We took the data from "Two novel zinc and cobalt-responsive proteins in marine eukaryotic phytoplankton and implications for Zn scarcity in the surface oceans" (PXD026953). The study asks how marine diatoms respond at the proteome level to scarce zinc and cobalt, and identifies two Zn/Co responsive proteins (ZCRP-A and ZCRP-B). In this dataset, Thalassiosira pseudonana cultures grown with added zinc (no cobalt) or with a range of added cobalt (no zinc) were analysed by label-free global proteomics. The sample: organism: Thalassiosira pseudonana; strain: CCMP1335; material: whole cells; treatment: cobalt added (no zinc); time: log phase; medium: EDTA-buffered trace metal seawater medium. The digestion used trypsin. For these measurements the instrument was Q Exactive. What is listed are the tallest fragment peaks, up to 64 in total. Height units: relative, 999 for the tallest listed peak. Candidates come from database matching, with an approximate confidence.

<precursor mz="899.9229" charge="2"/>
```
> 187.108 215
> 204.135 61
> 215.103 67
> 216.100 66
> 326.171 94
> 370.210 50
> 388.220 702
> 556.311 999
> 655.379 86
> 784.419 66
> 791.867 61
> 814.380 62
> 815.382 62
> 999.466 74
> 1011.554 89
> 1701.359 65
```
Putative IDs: {"DVNTDDGAVQEVPAPSGK": "highly likely"}
Mods: none | Formula: C74H119N21O31 | Calculated monoisotopic mass: 1797.8381 Da | Intensity explained: 89% | Bond coverage: 7 of 17 | Observed mass: 1797.831 Da
Marked peaks:
```
> 187.108 215 <a2+>
> 204.135 61 <y2+>
> 215.103 67 <b2+>
> 216.100 66 <internal NT>
> 326.171 94 <internal EVP>
> 370.210 50 <y4-H2O+>
> 388.220 702 <y4+>
> 556.311 999 <y6+>
> 655.379 86 <y7+>
> 784.419 66 <y8+>
> 791.867 61 <unknown>
> 814.380 62 <unknown>
> 815.382 62 <unknown>
> 999.466 74 <unknown>
> 1011.554 89 <y10+>
> 1701.359 65 <unknown>
```